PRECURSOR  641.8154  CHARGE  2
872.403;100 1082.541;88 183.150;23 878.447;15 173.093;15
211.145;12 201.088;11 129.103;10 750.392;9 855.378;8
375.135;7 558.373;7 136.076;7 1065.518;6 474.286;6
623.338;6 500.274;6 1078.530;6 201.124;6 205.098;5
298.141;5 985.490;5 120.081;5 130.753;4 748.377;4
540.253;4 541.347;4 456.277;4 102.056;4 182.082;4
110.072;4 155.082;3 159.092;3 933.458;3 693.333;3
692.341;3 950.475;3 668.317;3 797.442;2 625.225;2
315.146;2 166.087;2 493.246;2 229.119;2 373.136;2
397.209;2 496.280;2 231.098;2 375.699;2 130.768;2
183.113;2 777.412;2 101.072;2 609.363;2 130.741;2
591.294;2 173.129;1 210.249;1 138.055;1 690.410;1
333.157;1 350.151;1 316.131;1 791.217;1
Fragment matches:
  101.072 Imm-Q
  102.056 Imm-E
  159.092 Imm-W
  173.093 a2
  183.150 internal PL-CO
  201.088 b2
  205.098 y1
  211.145 internal PL
  298.141 b3
  315.146 y2-H2O
  316.131 y2-NH3
  333.157 y2
  493.246 y8^2
  540.253 internal PRNGD
  668.317 internal PRNGDQ
  855.378 y7-NH3
  872.403 y7
  950.475 b9
  985.490 y8
  1065.518 y9-NH3
  1078.530 b10
  1082.541 y9
Matches:
#1 AEPLPRNGDQW: near certain, 99%
Modified residues: none
Chemical formula: C56H83N17O18
Explained intensity: 66%
Backbone bonds with an ion: 5 of 10
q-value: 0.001
From protein: Wee1-like protein kinase (WEE1, P30291)
Position in protein: 513-523
Taxon: Homo sapiens
Order not fixed by the main ion series: A1-E2, P5-D9

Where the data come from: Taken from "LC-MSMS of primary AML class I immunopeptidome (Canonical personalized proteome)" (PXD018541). Sample origin: Homo sapiens. The experiment did not involve protease digestion of the sample. Spectrometer: Q Exactive HF.